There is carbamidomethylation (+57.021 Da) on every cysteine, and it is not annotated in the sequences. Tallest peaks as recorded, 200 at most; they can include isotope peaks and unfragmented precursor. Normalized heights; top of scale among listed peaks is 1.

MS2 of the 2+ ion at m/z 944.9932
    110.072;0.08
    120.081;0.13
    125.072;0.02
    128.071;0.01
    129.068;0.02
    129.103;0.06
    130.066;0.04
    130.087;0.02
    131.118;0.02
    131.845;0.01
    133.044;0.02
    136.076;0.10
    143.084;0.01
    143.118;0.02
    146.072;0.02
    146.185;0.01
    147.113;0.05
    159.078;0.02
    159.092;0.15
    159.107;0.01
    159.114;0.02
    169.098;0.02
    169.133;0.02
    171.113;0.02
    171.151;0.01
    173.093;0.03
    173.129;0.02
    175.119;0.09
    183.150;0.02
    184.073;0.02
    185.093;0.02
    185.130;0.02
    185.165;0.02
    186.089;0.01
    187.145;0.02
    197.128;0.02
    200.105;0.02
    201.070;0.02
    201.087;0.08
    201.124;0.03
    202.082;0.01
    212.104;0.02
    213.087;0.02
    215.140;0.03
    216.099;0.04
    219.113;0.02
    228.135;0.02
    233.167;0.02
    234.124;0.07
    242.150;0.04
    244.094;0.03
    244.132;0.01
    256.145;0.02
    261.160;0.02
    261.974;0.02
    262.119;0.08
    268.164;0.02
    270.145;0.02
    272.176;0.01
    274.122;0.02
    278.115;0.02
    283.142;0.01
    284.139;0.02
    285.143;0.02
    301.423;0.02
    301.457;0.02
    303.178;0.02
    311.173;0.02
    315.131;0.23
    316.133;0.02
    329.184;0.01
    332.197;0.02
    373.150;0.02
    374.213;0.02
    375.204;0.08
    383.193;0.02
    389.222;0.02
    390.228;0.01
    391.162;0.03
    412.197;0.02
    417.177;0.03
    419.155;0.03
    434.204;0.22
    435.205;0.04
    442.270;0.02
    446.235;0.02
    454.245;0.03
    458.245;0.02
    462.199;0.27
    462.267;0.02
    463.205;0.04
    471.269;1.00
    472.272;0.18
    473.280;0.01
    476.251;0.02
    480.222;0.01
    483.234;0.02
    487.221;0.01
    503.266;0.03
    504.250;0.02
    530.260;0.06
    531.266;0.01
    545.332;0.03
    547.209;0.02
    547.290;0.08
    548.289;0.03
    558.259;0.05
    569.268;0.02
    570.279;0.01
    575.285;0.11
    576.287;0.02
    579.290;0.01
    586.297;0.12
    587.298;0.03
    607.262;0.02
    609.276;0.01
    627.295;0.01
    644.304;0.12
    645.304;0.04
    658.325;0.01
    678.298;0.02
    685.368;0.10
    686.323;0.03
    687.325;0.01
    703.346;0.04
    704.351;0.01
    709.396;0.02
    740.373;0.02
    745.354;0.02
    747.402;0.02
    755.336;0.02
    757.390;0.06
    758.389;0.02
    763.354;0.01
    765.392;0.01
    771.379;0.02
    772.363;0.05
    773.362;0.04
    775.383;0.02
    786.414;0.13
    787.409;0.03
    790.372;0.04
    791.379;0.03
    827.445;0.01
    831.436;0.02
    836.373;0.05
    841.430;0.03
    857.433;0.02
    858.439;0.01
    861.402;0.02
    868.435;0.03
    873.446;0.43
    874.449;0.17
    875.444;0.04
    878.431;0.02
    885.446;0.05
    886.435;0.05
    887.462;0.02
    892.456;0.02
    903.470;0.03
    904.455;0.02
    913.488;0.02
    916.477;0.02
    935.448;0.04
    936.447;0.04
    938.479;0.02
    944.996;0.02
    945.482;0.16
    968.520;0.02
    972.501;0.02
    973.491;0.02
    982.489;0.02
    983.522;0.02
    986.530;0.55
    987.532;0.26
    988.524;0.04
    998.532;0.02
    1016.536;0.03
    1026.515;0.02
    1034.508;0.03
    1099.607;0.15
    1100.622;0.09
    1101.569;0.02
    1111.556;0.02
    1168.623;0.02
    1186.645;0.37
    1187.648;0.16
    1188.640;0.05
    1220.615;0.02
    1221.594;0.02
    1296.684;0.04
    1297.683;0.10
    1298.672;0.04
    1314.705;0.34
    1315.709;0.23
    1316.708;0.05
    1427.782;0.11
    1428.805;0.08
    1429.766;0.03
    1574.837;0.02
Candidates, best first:
- AENFIQSIISTVDPAQR (confident)
Elemental formula: C82H133N23O28
Theoretical neutral mass: 1887.9690 Da
Mass error: +1.5 ppm
Matched intensity: 69%
Cleavages seen: 15 of 16
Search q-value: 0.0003
Protein's organism: Danio rerio
Measured neutral mass: 1887.972 Da
Residues whose order the peaks leave open: A1-E2
Fragment annotation: 120.08 = Imm-F; 169.10 = internal PA; 173.09 = a2; 173.13 = internal SI-CO; 175.12 = y1; 185.09 = internal DP-CO; 200.11 = internal AQ; 201.09 = b2; 201.12 = internal SI; 213.09 = internal DP; 216.10 = internal QS; 233.17 = internal FI-CO; 234.12 = internal NF-CO; 242.15 = internal IQ; 244.09 = internal EN; 261.16 = internal FI; 262.12 = internal NF; 303.18 = y2; 311.17 = internal IQS-H2O; 315.13 = b3; 316.13 = b3 iso1; 329.18 = internal IQS; 373.15 = internal ENF-H2O; 374.21 = y3; 375.20 = internal NFI; 383.19 = internal VDPA; 389.22 = internal FIQ; 391.16 = internal ENF; 434.20 = a4; 435.21 = a4 iso1; 442.27 = internal IQSI; 454.25 = y4-NH3; 462.20 = b4; 463.21 = b4 iso1; 471.27 = y4; 472.27 = y4 iso1; 473.28 = y4 iso2; 476.25 = internal FIQS; 503.27 = internal NFIQ; 504.25 = internal ENFI; 547.29 = a5; 548.29 = a5 iso1; 558.26 = b5-NH3; 569.27 = y5-NH3; 575.29 = b5; 576.29 = b5 iso1; 586.30 = y5; 587.30 = y5 iso1; 685.37 = y6; 686.32 = b6-NH3; 687.33 = b6-NH3 iso1; 703.35 = b6; 704.35 = b6 iso1; 772.36 = b7-H2O; 773.36 = b7-H2O iso1; 786.41 = y7; 790.37 = b7; 791.38 = b7 iso1; 873.45 = y8; 874.45 = y8 iso1; 885.45 = b8-H2O; 886.44 = b8-NH3; 945.00 = precursor++; 968.52 = y9-H2O; 986.53 = y9; 987.53 = y9 iso1; 998.53 = b9-H2O; 1016.54 = b9; 1099.61 = y10; 1168.62 = y11-H2O; 1186.65 = y11; 1187.65 = y11 iso1; 1296.68 = y12-H2O; 1297.68 = y12-NH3; 1314.71 = y12; 1315.71 = y12 iso1; 1316.71 = y12 iso2; 1427.78 = y13

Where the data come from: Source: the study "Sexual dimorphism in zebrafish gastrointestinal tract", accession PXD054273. The sample material stems from Danio rerio. Conditions of this sample: material: gastrointestinal tract. Digestion: trypsin. Peptides were fragmented with HCD and the spectra were recorded on Q Exactive HF.